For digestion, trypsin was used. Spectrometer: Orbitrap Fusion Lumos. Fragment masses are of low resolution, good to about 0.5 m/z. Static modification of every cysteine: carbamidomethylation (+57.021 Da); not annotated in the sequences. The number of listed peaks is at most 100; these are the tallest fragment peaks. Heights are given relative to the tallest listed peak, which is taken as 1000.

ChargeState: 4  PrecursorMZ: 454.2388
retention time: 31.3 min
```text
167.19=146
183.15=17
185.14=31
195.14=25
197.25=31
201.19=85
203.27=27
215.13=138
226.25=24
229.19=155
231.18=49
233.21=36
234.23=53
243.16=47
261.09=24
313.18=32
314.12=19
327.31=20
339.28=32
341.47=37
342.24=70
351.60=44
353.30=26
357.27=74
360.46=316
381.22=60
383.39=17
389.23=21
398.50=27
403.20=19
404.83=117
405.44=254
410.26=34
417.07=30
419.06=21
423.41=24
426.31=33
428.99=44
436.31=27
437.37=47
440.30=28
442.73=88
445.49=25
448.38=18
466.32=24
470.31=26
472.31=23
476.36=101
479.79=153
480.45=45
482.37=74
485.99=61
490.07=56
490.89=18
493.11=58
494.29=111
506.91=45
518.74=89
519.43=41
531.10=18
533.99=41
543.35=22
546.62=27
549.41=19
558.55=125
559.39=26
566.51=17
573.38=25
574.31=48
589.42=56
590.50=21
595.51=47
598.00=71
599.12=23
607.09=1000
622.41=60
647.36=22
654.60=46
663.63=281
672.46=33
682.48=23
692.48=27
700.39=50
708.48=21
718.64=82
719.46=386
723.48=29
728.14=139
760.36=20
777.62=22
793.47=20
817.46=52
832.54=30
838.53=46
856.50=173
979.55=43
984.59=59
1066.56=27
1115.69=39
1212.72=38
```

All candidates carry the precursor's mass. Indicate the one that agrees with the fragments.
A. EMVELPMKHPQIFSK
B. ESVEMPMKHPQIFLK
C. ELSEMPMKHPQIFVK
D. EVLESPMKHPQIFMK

Pick A, EMVELPMKHPQIFSK.

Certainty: 0.99
Peak identities: 233.21 -> a2; 234.23 -> y2; 243.16 -> b2-H2O; 261.09 -> b2; 360.46 -> y6^2; 381.22 -> y3; 442.73 -> y11^3; 476.36 -> y4-H2O; 479.79 -> b8^2; 494.29 -> y4; 518.74 -> y13^3; 558.55 -> y9^2; 607.09 -> y10^2; 622.41 -> y5; 663.63 -> y11^2; 719.46 -> y6; 728.14 -> y12^2; 777.62 -> y13^2; 856.50 -> y7; 984.59 -> y8; 1115.69 -> y9; 1212.72 -> y10